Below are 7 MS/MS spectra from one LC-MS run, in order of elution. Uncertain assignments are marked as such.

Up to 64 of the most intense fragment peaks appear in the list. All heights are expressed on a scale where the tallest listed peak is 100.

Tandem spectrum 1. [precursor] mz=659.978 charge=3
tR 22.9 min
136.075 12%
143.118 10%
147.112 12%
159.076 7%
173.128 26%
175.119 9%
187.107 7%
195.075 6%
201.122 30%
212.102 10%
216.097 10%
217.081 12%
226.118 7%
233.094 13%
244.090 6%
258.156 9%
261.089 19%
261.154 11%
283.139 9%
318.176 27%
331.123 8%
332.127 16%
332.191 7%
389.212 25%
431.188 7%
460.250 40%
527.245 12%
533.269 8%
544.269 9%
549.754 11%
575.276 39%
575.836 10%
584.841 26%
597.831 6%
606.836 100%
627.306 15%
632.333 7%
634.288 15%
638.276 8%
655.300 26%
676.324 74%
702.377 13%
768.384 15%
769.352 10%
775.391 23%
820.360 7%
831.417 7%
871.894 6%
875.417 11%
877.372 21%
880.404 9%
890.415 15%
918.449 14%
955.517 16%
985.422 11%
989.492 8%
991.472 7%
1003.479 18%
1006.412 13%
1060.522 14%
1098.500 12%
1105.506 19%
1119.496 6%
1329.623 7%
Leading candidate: ISD(+57.02)QMQINTDVTDAAGNK
Estimated probability: 45%
Not ruled out: ISDQM(+57.02)QINTDVTDAAGNK (confidence 15%); (+57.02)-ISDQMQINTDVTDAAGNK (confidence 10%)
Fragment annotation under the best match:
136.075 12% [unknown]
143.118 10% [unknown]
147.112 12% [y1]
159.076 7% [unknown]
173.128 26% [a2]
175.119 9% [unknown]
187.107 7% [unknown]
195.075 6% [unknown]
201.122 30% [b2]
212.102 10% [unknown]
216.097 10% [unknown]
217.081 12% [unknown]
226.118 7% [unknown]
233.094 13% [unknown]
244.090 6% [unknown]
258.156 9% [unknown]
261.089 19% [unknown]
261.154 11% [y2]
283.139 9% [unknown]
318.176 27% [y3]
331.123 8% [int. NTD]
332.127 16% [unknown]
332.191 7% [unknown]
389.212 25% [y4]
431.188 7% [unknown]
460.250 40% [y5]
527.245 12% [unknown]
533.269 8% [unknown]
544.269 9% [unknown]
549.754 11% [unknown]
575.276 39% [y6]
575.836 10% [unknown]
584.841 26% [unknown]
597.831 6% [unknown]
606.836 100% [unknown]
627.306 15% [unknown]
632.333 7% [unknown]
634.288 15% [unknown]
638.276 8% [unknown]
655.300 26% [unknown]
676.324 74% [y7]
702.377 13% [unknown]
768.384 15% [unknown]
769.352 10% [unknown]
775.391 23% [y8]
820.360 7% [unknown]
831.417 7% [unknown]
871.894 6% [unknown]
875.417 11% [unknown]
877.372 21% [unknown]
880.404 9% [y16-H2O++]
890.415 15% [y9]
918.449 14% [unknown]
955.517 16% [unknown]
985.422 11% [unknown]
989.492 8% [unknown]
991.472 7% [y10]
1003.479 18% [unknown]
1006.412 13% [unknown]
1060.522 14% [unknown]
1098.500 12% [unknown]
1105.506 19% [y11]
1119.496 6% [unknown]
1329.623 7% [y13-NH3]

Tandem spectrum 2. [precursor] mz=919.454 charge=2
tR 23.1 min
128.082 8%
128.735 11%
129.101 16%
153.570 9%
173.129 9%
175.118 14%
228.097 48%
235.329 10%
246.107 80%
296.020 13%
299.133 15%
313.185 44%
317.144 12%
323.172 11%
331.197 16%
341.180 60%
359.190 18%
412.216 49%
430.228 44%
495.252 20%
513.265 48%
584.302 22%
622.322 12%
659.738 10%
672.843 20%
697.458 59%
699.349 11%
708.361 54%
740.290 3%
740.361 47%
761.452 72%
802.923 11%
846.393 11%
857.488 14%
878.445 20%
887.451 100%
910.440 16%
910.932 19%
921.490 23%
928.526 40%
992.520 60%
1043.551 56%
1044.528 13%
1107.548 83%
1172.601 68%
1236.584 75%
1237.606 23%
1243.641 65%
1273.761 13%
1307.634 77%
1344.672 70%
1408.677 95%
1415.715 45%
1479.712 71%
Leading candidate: SGTIATAEDAC(+57.02)PIK(+42.05)SM(+15.99)K
Estimated probability: 80%
Fragment annotation:
128.082 8% [unknown]
128.735 11% [unknown]
129.101 16% [y1-H2O]
153.570 9% [unknown]
173.129 9% [unknown]
175.118 14% [unknown]
228.097 48% [b3-H2O]
235.329 10% [unknown]
246.107 80% [b3]
296.020 13% [unknown]
299.133 15% [unknown]
313.185 44% [unknown]
317.144 12% [unknown]
323.172 11% [unknown]
331.197 16% [a4]
341.180 60% [b4-H2O]
359.190 18% [b4]
412.216 49% [b5-H2O]
430.228 44% [b5]
495.252 20% [unknown]
513.265 48% [b6-H2O]
584.302 22% [b7-H2O]
622.322 12% [unknown]
659.738 10% [unknown]
672.843 20% [unknown]
697.458 59% [y6-CH4SO]
699.349 11% [unknown]
708.361 54% [y13-CH4SO++]
740.290 3% [unknown]
740.361 47% [y13++]
761.452 72% [y6]
802.923 11% [unknown]
846.393 11% [unknown]
857.488 14% [y7-CH4SO]
878.445 20% [unknown]
887.451 100% [p-CH4SO++]
910.440 16% [p-H2O++]
910.932 19% [p-NH3++]
921.490 23% [y7]
928.526 40% [y8-CH4SO]
992.520 60% [y8]
1043.551 56% [y9-CH4SO]
1044.528 13% [unknown]
1107.548 83% [y9]
1172.601 68% [unknown]
1236.584 75% [y10]
1237.606 23% [unknown]
1243.641 65% [unknown]
1273.761 13% [unknown]
1307.634 77% [y11]
1344.672 70% [y12-CH4SO]
1408.677 95% [y12]
1415.715 45% [y13-CH4SO]
1479.712 71% [y13]

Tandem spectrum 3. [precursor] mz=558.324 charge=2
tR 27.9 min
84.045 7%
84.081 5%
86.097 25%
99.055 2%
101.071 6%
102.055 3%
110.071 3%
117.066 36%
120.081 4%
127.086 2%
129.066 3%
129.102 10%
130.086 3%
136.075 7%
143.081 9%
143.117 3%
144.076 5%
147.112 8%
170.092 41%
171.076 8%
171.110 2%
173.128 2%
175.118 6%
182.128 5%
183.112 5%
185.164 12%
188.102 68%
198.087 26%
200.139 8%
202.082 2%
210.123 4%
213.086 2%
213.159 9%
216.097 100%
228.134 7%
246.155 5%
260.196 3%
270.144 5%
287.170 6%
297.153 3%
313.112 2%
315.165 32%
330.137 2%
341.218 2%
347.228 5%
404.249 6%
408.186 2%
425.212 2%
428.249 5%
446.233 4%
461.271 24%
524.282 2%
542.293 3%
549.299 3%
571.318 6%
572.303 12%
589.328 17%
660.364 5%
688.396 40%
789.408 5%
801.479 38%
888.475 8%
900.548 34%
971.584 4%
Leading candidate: (+57.02)-SAVIVQGGSLK
Estimated probability: 85%
Chemical formula: C48H86N14O16
Intensity explained: 79%
Protein's organism: Phaeodactylum tricornutum
Fragment annotation:
84.045 7% [immonium Q-NH3]
84.081 5% [immonium K-NH3]
86.097 25% [immonium L/I]
99.055 2% [unknown]
101.071 6% [immonium Q]
102.055 3% [unknown]
110.071 3% [unknown]
117.066 36% [a1]
120.081 4% [unknown]
127.086 2% [unknown]
129.066 3% [unknown]
129.102 10% [y1-H2O]
130.086 3% [y1-NH3]
136.075 7% [unknown]
143.081 9% [unknown]
143.117 3% [int. AV-CO]
144.076 5% [unknown]
147.112 8% [y1]
170.092 41% [unknown]
171.076 8% [unknown]
171.110 2% [int. AV]
173.128 2% [unknown]
175.118 6% [unknown]
182.128 5% [unknown]
183.112 5% [unknown]
185.164 12% [int. VI-CO]
188.102 68% [a2]
198.087 26% [b2-H2O]
200.139 8% [int. VQ-CO]
202.082 2% [int. GGS]
210.123 4% [unknown]
213.086 2% [unknown]
213.159 9% [int. VI]
216.097 100% [b2]
228.134 7% [int. VQ]
246.155 5% [unknown]
260.196 3% [y2]
270.144 5% [unknown]
287.170 6% [a3]
297.153 3% [b3-H2O]
313.112 2% [unknown]
315.165 32% [b3]
330.137 2% [int. QGGS]
341.218 2% [int. IVQ]
347.228 5% [y3]
404.249 6% [y4]
408.186 2% [unknown]
425.212 2% [unknown]
428.249 5% [b4]
446.233 4% [unknown]
461.271 24% [y5]
524.282 2% [unknown]
542.293 3% [unknown]
549.299 3% [unknown]
571.318 6% [y6-H2O]
572.303 12% [y6-NH3]
589.328 17% [y6]
660.364 5% [unknown]
688.396 40% [y7]
789.408 5% [unknown]
801.479 38% [y8]
888.475 8% [unknown]
900.548 34% [y9]
971.584 4% [y10]

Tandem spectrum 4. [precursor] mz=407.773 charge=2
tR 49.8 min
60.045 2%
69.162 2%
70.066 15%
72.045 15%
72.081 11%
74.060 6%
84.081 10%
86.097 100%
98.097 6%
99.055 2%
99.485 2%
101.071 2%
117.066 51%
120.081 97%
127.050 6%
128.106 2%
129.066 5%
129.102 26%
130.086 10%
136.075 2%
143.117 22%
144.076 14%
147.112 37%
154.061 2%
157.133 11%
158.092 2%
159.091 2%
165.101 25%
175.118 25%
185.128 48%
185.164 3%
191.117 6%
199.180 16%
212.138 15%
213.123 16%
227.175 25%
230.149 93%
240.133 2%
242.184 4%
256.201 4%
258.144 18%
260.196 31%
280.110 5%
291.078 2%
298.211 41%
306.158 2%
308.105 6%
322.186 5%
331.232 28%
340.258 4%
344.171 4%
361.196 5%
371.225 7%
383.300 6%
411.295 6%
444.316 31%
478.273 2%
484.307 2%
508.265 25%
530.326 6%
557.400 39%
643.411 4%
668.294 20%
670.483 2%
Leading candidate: (+57.02)-SLILALK
Estimated probability: 85%
Chemical formula: C38H71N9O10
Intensity explained: 62%
Protein's organism: Phaeodactylum tricornutum
Fragment annotation:
60.045 2% [immonium S]
69.162 2% [unknown]
70.066 15% [unknown]
72.045 15% [unknown]
72.081 11% [unknown]
74.060 6% [unknown]
84.081 10% [immonium K-NH3]
86.097 100% [immonium L/I]
98.097 6% [unknown]
99.055 2% [unknown]
99.485 2% [unknown]
101.071 2% [unknown]
117.066 51% [a1]
120.081 97% [unknown]
127.050 6% [unknown]
128.106 2% [unknown]
129.066 5% [unknown]
129.102 26% [y1-H2O]
130.086 10% [y1-NH3]
136.075 2% [unknown]
143.117 22% [unknown]
144.076 14% [unknown]
147.112 37% [y1]
154.061 2% [unknown]
157.133 11% [int. LA-CO]
158.092 2% [unknown]
159.091 2% [unknown]
165.101 25% [unknown]
175.118 25% [unknown]
185.128 48% [int. LA]
185.164 3% [unknown]
191.117 6% [unknown]
199.180 16% [int. LI-CO]
212.138 15% [unknown]
213.123 16% [unknown]
227.175 25% [int. LI]
230.149 93% [a2]
240.133 2% [b2-H2O]
242.184 4% [y2-H2O]
256.201 4% [unknown]
258.144 18% [b2]
260.196 31% [y2]
280.110 5% [unknown]
291.078 2% [unknown]
298.211 41% [int. ILA]
306.158 2% [unknown]
308.105 6% [unknown]
322.186 5% [unknown]
331.232 28% [y3]
340.258 4% [int. LIL]
344.171 4% [unknown]
361.196 5% [unknown]
371.225 7% [b3]
383.300 6% [unknown]
411.295 6% [int. LILA]
444.316 31% [y4]
478.273 2% [unknown]
484.307 2% [b4]
508.265 25% [unknown]
530.326 6% [unknown]
557.400 39% [y5]
643.411 4% [unknown]
668.294 20% [unknown]
670.483 2% [y6]

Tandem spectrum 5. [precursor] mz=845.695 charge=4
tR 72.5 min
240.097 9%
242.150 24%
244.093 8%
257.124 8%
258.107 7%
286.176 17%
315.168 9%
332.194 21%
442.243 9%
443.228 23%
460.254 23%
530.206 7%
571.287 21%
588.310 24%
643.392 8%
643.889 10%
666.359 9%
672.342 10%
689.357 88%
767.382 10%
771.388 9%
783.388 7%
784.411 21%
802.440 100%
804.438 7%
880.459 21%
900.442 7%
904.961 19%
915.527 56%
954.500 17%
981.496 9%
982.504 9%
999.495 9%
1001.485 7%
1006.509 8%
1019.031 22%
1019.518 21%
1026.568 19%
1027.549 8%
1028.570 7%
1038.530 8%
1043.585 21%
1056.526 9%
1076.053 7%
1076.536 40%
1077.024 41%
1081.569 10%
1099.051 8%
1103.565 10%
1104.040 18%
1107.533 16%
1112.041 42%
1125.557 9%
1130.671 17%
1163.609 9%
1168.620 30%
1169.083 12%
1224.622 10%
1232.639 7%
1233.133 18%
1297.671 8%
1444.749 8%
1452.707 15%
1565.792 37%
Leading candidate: LSSNIDHLTGSVNNLKDVEDALQILTQQQGK isolated at M+1
Estimated probability: 99%
Chemical formula: C143H240N42O52
Intensity explained: 68%
Protein's organism: Phaeodactylum tricornutum
Fragment annotation:
240.097 9% [unknown]
242.150 24% [int. LQ]
244.093 8% [unknown]
257.124 8% [int. QQ]
258.107 7% [unknown]
286.176 17% [unknown]
315.168 9% [y3-NH3]
332.194 21% [y3]
442.243 9% [y4-H2O]
443.228 23% [y4-NH3]
460.254 23% [y4]
530.206 7% [unknown]
571.287 21% [y5-NH3]
588.310 24% [y5]
643.392 8% [unknown]
643.889 10% [unknown]
666.359 9% [unknown]
672.342 10% [y6-NH3]
689.357 88% [y6]
767.382 10% [b7]
771.388 9% [unknown]
783.388 7% [b15++]
784.411 21% [unknown]
802.440 100% [y7]
804.438 7% [unknown]
880.459 21% [b8]
900.442 7% [unknown]
904.961 19% [b17++]
915.527 56% [y8]
954.500 17% [b18++]
981.496 9% [b9]
982.504 9% [b9 iso1]
999.495 9% [unknown]
1001.485 7% [unknown]
1006.509 8% [unknown]
1019.031 22% [b19++]
1019.518 21% [unknown]
1026.568 19% [y9-NH3]
1027.549 8% [unknown]
1028.570 7% [unknown]
1038.530 8% [b10]
1043.585 21% [y9]
1056.526 9% [unknown]
1076.053 7% [unknown]
1076.536 40% [b20++]
1077.024 41% [unknown]
1081.569 10% [unknown]
1099.051 8% [unknown]
1103.565 10% [unknown]
1104.040 18% [unknown]
1107.533 16% [b11-H2O]
1112.041 42% [b21++]
1125.557 9% [b11]
1130.671 17% [unknown]
1163.609 9% [unknown]
1168.620 30% [unknown]
1169.083 12% [unknown]
1224.622 10% [b12]
1232.639 7% [b23++]
1233.133 18% [b23++ iso1]
1297.671 8% [y24-H2O++]
1444.749 8% [unknown]
1452.707 15% [b14]
1565.792 37% [b15]

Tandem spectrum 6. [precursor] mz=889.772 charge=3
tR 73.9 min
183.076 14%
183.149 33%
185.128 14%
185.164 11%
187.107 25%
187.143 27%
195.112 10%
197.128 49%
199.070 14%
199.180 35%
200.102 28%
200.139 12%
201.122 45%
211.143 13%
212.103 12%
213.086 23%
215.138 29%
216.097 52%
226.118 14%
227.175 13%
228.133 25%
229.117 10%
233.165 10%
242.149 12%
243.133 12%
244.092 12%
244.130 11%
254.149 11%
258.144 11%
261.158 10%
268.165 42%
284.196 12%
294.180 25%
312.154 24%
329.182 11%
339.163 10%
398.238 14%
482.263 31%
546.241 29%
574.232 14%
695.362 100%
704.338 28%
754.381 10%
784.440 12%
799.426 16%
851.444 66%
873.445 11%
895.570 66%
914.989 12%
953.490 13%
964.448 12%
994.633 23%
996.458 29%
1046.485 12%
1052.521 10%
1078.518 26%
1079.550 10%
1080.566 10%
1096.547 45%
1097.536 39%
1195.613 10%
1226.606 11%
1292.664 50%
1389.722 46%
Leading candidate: DVPVAYLTC(+57.02)NGSPPVGSTPSLMTFR isolated at M+1
Estimated probability: 90%
Chemical formula: C117H184N30O37S2
Intensity explained: 37%
Protein's organism: Phaeodactylum tricornutum
Fragment annotation:
183.076 14% [unknown]
183.149 33% [unknown]
185.128 14% [unknown]
185.164 11% [unknown]
187.107 25% [a2]
187.143 27% [unknown]
195.112 10% [unknown]
197.128 49% [unknown]
199.070 14% [unknown]
199.180 35% [unknown]
200.102 28% [unknown]
200.139 12% [unknown]
201.122 45% [unknown]
211.143 13% [unknown]
212.103 12% [unknown]
213.086 23% [unknown]
215.138 29% [unknown]
216.097 52% [unknown]
226.118 14% [int. VGS-H2O]
227.175 13% [unknown]
228.133 25% [unknown]
229.117 10% [unknown]
233.165 10% [unknown]
242.149 12% [unknown]
243.133 12% [unknown]
244.092 12% [unknown]
244.130 11% [int. VGS]
254.149 11% [int. PVG]
258.144 11% [unknown]
261.158 10% [unknown]
268.165 42% [int. PVA]
284.196 12% [unknown]
294.180 25% [int. PPV]
312.154 24% [b3]
329.182 11% [unknown]
339.163 10% [unknown]
398.238 14% [unknown]
482.263 31% [b5]
546.241 29% [unknown]
574.232 14% [unknown]
695.362 100% [y13++]
704.338 28% [unknown]
754.381 10% [y6]
784.440 12% [unknown]
799.426 16% [unknown]
851.444 66% [y7]
873.445 11% [unknown]
895.570 66% [unknown]
914.989 12% [unknown]
953.490 13% [unknown]
964.448 12% [unknown]
994.633 23% [unknown]
996.458 29% [unknown]
1046.485 12% [unknown]
1052.521 10% [unknown]
1078.518 26% [y10-H2O]
1079.550 10% [unknown]
1080.566 10% [unknown]
1096.547 45% [y10]
1097.536 39% [unknown]
1195.613 10% [y11]
1226.606 11% [y23++]
1292.664 50% [y12]
1389.722 46% [y13]

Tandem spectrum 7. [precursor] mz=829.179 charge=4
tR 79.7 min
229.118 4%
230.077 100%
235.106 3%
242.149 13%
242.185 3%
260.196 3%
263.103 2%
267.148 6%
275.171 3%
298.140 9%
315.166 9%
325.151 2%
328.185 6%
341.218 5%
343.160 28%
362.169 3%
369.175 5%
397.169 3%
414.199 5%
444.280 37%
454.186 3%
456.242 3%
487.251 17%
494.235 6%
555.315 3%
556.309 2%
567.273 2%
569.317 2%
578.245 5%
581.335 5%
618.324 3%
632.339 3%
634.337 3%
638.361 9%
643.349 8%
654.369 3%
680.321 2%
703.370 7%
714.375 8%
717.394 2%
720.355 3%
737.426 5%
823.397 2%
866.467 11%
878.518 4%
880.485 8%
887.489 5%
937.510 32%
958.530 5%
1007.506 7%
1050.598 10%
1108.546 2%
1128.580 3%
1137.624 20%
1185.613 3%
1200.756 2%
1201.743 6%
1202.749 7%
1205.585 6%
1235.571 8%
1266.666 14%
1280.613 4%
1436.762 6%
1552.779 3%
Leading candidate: DNIAGLVDFLKNPTTYDGLESIAEVH(+57.02)PSIK
Estimated probability: 75%
Fragment annotation:
229.118 4% [int. EV]
230.077 100% [b2]
235.106 3% [int. DF-CO]
242.149 13% [int. IAG]
242.185 3% [y2-H2O]
260.196 3% [y2]
263.103 2% [int. DF]
267.148 6% [unknown]
275.171 3% [unknown]
298.140 9% [unknown]
315.166 9% [a3]
325.151 2% [b3-H2O]
328.185 6% [int. LVD]
341.218 5% [int. AGLV]
343.160 28% [b3]
362.169 3% [int. VDF]
369.175 5% [unknown]
397.169 3% [b4-NH3]
414.199 5% [b4]
444.280 37% [y4]
454.186 3% [b5-NH3]
456.242 3% [unknown]
487.251 17% [unknown]
494.235 6% [int. AEVH(+57.02)]
555.315 3% [unknown]
556.309 2% [unknown]
567.273 2% [b6-NH3]
569.317 2% [y10++]
578.245 5% [int. PTTYD]
581.335 5% [unknown]
618.324 3% [unknown]
632.339 3% [unknown]
634.337 3% [unknown]
638.361 9% [y5]
643.349 8% [unknown]
654.369 3% [unknown]
680.321 2% [unknown]
703.370 7% [unknown]
714.375 8% [unknown]
717.394 2% [unknown]
720.355 3% [unknown]
737.426 5% [y6]
823.397 2% [unknown]
866.467 11% [y7]
878.518 4% [unknown]
880.485 8% [unknown]
887.489 5% [unknown]
937.510 32% [y8]
958.530 5% [unknown]
1007.506 7% [y18++]
1050.598 10% [y9]
1108.546 2% [unknown]
1128.580 3% [y20++]
1137.624 20% [y10]
1185.613 3% [unknown]
1200.756 2% [unknown]
1201.743 6% [unknown]
1202.749 7% [unknown]
1205.585 6% [unknown]
1235.571 8% [unknown]
1266.666 14% [y11]
1280.613 4% [b24-NH3++]
1436.762 6% [y13]
1552.779 3% [unknown]

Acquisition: The sample material stems from Phaeodactylum tricornutum. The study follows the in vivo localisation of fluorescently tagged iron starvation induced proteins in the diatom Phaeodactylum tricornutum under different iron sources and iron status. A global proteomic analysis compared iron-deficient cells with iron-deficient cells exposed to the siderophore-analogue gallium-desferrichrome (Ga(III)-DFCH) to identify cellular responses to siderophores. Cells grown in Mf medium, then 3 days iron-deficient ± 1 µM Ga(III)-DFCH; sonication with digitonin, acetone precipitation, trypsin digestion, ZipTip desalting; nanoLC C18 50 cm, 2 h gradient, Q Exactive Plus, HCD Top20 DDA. Experimental condition: material: cells. Cleavage enzyme: trypsin. These spectra were measured on Q Exactive Plus.